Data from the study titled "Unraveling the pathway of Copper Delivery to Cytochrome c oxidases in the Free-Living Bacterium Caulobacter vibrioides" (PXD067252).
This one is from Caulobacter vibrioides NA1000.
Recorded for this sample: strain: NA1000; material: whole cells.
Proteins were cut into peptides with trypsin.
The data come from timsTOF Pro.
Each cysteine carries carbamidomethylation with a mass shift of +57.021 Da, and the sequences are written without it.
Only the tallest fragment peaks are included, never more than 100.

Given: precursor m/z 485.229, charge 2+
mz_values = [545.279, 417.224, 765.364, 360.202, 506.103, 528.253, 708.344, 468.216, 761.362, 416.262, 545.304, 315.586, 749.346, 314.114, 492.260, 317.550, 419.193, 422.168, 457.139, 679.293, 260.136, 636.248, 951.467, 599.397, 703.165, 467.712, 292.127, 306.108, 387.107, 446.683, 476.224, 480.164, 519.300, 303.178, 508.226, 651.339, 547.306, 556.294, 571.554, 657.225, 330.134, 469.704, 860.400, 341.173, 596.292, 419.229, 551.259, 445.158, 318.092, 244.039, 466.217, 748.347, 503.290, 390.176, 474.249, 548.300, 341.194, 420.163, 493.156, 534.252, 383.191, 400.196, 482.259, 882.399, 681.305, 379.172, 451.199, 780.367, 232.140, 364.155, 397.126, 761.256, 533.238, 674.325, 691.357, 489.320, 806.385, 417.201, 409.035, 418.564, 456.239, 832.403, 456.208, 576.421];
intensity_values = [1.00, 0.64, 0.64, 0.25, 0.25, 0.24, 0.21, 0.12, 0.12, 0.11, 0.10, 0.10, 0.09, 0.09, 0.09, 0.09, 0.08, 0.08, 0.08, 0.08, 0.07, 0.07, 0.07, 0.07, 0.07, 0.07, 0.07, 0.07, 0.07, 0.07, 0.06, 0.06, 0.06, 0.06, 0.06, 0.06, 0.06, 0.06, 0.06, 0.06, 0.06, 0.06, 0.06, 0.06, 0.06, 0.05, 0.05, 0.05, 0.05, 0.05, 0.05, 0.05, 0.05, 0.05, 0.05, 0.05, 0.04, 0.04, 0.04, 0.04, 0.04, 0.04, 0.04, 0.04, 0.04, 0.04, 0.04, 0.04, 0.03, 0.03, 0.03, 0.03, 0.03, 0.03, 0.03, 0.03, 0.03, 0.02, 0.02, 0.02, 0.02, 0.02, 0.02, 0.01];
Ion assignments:
232.140	y2 +GR
303.178	y3 +A
360.202	y4 +G
417.224	y5 +G
545.279	y6 +Q
708.344	y7 +Y
765.364	y8 +G
383.191	y8(2+)
400.196	y5-NH3
528.253	y6-NH3
748.347	y8-NH3
476.224	parent-H2O(2+)
292.127	int(YQ)
Peptide candidates:
  GFGYQGGAGR - very high
Mods: none
Formula: C42H60N14O13
Monoisotopic mass: 968.4464 Da
Share of listed intensity explained: 45%
Cleavages seen: 7 of 9
Protein's organism: Caulobacter vibrioides
Precursor neutral mass: 968.443 Da